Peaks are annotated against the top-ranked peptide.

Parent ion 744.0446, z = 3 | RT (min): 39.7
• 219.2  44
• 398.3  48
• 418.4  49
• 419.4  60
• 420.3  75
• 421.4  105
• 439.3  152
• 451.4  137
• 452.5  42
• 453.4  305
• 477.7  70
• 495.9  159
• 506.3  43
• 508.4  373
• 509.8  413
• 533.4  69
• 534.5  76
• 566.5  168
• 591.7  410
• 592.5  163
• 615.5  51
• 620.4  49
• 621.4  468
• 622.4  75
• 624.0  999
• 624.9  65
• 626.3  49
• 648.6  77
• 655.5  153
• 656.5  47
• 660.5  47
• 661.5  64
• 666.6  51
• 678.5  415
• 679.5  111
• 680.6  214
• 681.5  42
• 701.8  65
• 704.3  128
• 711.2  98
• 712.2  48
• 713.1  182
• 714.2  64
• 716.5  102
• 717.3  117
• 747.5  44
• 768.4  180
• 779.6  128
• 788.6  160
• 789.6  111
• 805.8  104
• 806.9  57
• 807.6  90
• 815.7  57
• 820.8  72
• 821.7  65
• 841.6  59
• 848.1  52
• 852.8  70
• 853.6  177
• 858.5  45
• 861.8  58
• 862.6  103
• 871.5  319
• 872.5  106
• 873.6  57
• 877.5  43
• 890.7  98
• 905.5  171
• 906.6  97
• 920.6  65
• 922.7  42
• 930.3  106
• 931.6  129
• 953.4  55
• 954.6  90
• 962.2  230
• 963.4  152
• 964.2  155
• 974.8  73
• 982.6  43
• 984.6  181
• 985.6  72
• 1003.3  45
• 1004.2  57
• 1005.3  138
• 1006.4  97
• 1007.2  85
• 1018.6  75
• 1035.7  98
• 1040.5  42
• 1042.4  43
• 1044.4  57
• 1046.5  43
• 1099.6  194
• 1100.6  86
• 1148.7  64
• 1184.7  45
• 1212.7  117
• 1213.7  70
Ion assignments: 451.4 y1 +K[+304.2054] | 508.4 y2 +G | 655.5 y3 +M[+15.9949] | 871.5 y5 +ES | 984.6 y6 +L | 1099.6 y7 +D | 1212.7 y8 +L | 805.8 y11^2+ +M[+15.9949]HL | 419.4 b1 +[+304.2054]-N | 506.3 b2 +S | 621.4 b3 +D | 768.4 b4 +M[+15.9949] | 905.5 b5 +H | 453.4 b5^2+ | 1018.6 b6 +L | 509.8 b6^2+ | 566.5 b7^2+ +L | 624.0 b8^2+ +D | 680.6 b9^2+ +L | 788.6 b11^2+ +ES | 890.7 b13^2+ +M[+15.9949]G | 779.6 b11-H2O^2+ | 877.5 a5 | 452.5 y1 isotope | 622.4 b3 isotope | 656.5 y3 isotope | 872.5 y5 isotope | 985.6 y6 isotope | 1100.6 y7 isotope | 1213.7 y8 isotope
Likeliest peptide: [+304.2054]-NSDM[+15.9949]HLLDLESM[+15.9949]GK[+304.2054] [near certain]
PTMs: an iTRAQ 8-plex tag on the N-terminus, oxidation on M4, oxidation on M12 and an iTRAQ 8-plex tag on K14
Calculated mass: 2229.1231 Da
Precursor error: -5.0 ppm
Matched intensity: 47%
Backbone bonds with an ion: 12 of 13
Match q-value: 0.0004
Neutral mass: 2229.112 Da
Residues the ladder does not order: E10-S11

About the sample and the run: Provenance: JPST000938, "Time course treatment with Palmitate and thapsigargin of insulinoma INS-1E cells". Biological source: Rattus rattus. Conditions of this sample: material: INS-1E insulinoma cells; strain: INS-1E. Peptides were generated by digestion with trypsin. The mass spectrometer used was LTQ Orbitrap Velos, with CID as the fragmentation method. Fragment m/z values are accurate only to about 0.5.